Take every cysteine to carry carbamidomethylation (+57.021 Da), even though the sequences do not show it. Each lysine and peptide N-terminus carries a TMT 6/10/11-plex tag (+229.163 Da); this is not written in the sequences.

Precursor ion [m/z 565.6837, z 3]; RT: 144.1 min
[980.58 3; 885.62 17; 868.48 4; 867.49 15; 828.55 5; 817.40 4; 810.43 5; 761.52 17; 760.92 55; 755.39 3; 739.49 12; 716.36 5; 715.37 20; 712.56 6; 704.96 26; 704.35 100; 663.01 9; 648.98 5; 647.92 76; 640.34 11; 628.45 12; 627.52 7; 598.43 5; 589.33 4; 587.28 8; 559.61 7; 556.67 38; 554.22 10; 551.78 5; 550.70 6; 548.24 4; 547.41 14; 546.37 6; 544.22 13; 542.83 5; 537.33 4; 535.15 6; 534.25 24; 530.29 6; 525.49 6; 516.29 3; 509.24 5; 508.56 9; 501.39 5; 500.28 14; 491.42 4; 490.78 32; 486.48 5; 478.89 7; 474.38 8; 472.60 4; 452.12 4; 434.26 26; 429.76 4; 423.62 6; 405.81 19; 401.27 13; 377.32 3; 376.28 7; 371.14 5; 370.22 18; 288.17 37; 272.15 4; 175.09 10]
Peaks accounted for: 175.09 [y1] | 288.17 [y2] | 370.22 [b5^2] | 401.27 [y3] | 405.81 [y7-18^2 or b6^2] | 434.26 [b7^2 or y8-18^2] | 478.89 [y9^2] | 490.78 [b8^2] | 500.28 [y4] | 501.39 [y4 M+1] | 534.25 [b9^2] | 589.33 [b10-18^2] | 598.43 [b10^2] | 628.45 [y5 or y12^2] | 640.34 [b4] | 647.92 [b11^2] | 704.35 [b12^2] | 715.37 [y6] | 716.36 [y6 M+1] | 739.49 [b5] | 760.92 [b13^2] | 810.43 [b6] | 828.55 [y7] | 867.49 [b7] | 885.62 [y8] | 980.58 [b8]
Top hit: LPAEVAGLSQVLLR
Est. probability: 99%
Close rivals: n/a
Formula: C74[13C]4H136N19[15N]O21 | Monoisotopic mass: 1694.0293 Da | From protein: Protein O-mannosyl-transferase 2 (POMT2, Q9UKY4) | Location: 625-638 | Taxon: Homo sapiens | Measured neutral mass: 1694.029 Da | Order taken from the database: L1-E4

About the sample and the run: This sample is of Homo sapiens origin. Conditions of this sample: fraction: 2. The sample was digested using trypsin. MS instrument: Orbitrap Fusion Lumos | fragmentation: CID. Fragment masses are of low resolution, good to about 0.5 m/z.